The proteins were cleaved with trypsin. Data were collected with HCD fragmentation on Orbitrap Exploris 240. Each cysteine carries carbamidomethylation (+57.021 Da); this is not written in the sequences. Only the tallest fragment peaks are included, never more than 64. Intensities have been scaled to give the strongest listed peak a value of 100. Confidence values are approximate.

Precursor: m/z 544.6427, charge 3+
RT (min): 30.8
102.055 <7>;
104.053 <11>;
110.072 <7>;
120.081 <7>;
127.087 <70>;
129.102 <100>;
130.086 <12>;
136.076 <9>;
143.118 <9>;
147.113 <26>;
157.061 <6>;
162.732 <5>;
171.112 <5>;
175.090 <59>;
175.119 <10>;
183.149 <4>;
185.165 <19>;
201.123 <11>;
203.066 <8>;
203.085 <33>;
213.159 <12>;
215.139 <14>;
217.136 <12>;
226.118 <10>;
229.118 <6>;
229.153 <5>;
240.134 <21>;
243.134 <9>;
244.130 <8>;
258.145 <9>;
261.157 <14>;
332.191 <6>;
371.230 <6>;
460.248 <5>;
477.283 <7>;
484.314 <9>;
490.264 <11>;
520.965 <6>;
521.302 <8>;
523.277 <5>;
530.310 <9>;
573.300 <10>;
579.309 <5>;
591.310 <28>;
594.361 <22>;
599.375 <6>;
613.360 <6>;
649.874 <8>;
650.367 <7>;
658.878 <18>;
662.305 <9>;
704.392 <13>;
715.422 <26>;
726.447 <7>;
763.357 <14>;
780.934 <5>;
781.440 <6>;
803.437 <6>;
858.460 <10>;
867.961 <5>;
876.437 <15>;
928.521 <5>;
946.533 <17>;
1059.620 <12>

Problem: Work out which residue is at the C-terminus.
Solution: K, that is, lysine.

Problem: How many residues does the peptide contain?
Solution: 16 residues.

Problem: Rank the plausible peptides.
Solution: {"AMIEKLGGKLTGTANK": "secure, 99%"}

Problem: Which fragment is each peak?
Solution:
ion	m/z
imm(E)	102.055
imm(M)	104.053
y1-H2O	129.102
y1-NH3	130.086
int LG-CO	143.118
y1	147.113
int LG	171.112
a2	175.090
b2	203.085
int LT	215.139
int EK-H2O	240.134
int IE	243.134
y2-NH3	244.130
int EK	258.145
y2	261.157
y3	332.191
int IEK	371.230
y14³⁺	477.283
int IEKL	484.314
y5	490.264
y15³⁺	520.965
b10²⁺	521.302
y11²⁺	530.310
b5	573.300
y6	591.310
y12²⁺	594.361
y13-H2O²⁺	649.874
y13-NH3²⁺	650.367
y13²⁺	658.878
y7	704.392
y14²⁺	715.422
y15²⁺	780.934
y15²⁺+i	781.440
b9	928.521
y10	946.533
y11	1059.620